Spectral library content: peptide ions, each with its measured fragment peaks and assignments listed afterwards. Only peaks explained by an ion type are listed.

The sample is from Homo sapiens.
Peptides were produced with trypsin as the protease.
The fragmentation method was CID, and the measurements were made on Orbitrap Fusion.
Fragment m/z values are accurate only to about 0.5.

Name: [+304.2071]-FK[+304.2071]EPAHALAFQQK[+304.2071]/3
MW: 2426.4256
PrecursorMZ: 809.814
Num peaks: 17
451.2 239 y1
507.3 172 b3(2+)
579.4 203 y2
591.4 170 b5(2+)
690.4 155 y3-NH3
695.5 720 b7(2+)
707.9 348 y10(2+)
752.1 999 b8(2+)
787.4 489 b9(2+)
854.5 408 y4
861.2 333 b10(2+)
925.2 964 b11(2+)
988.8 276 y12(2+) or b12(2+)
1013.7 248 b3
1038.6 241 y6
1039.6 163 y6+i
1109.6 153 y7
How sure: very high

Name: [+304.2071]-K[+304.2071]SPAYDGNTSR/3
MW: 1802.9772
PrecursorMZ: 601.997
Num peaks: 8
534.3 662 y5 or y10(2+)
596.4 232 precursor-H2O(3+)
636.0 999 b6(2+)
649.4 54 y6
772.0 51 b9(2+)
812.4 63 y7
980.4 72 y9
1067.6 65 y10
How sure: very high

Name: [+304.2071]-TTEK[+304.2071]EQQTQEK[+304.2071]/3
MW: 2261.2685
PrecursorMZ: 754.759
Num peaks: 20
451.4 494 y1
535.0 159 b4(2+)
580.4 421 y2
599.5 627 b5(2+)
636.5 173 b3
663.5 609 b6(2+)
691.4 175 y3-NH3
708.5 323 y3
727.7 999 b7(2+)
749.0 688 precursor-H2O(3+)
778.1 391 b8(2+)
809.5 459 y4
810.6 165 y4+i
814.2 266 y8(2+)
833.1 165 b9-H2O(2+)
842.1 502 b9(2+)
906.7 695 b10(2+)
929.2 348 y10(2+)
937.6 197 y5
1065.7 190 y6
How sure: very high

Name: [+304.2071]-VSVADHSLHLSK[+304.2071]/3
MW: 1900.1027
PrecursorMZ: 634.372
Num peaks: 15
451.3 290 y1
500.9 263 b7(2+)
538.4 589 y2
539.3 162 y2+i
563.4 568 y7(2+)
626.1 999 b9(2+)
628.5 698 precursor-H2O(3+)
651.5 203 y3
682.6 537 b10(2+)
725.9 235 b11(2+)
776.4 579 b5
777.5 156 b5+i
788.3 285 y4
789.5 148 y4+i
1113.8 176 b8
How sure: very high